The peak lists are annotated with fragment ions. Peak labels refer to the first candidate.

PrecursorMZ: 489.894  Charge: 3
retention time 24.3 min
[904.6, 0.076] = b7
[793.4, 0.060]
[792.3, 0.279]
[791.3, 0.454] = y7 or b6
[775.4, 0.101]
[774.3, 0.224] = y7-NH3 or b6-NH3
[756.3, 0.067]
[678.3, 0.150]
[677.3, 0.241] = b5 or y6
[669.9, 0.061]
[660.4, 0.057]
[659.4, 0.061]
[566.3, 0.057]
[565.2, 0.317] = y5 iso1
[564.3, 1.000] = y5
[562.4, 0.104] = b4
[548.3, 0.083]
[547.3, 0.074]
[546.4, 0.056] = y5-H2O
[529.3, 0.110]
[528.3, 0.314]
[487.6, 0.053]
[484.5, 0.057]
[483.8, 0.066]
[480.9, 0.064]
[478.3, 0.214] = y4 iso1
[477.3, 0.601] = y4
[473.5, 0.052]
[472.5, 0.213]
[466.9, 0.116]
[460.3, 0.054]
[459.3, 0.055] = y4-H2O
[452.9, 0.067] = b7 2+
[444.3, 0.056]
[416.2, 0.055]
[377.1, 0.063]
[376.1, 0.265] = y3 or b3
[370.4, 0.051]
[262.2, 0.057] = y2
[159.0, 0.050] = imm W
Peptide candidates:
  KSC(cam)WDNLSTNSR (99%)
Monoisotopic mass: 1466.6572 Da | Share of listed intensity explained: 61% | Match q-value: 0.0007 | Residues the ladder does not order: K1-W4, D5-L7, T9-N10, S11-R12

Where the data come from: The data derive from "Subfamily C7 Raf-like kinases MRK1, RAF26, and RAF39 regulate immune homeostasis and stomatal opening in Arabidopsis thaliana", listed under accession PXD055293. Organism(s): Arabidopsis thaliana. Recorded for this sample: extract: anti-GFP immunoprecipitation. The proteins were cleaved with trypsin. Measurements were performed with Orbitrap Fusion as the instrument. The fragment scans are low resolution (about ±0.5 m/z).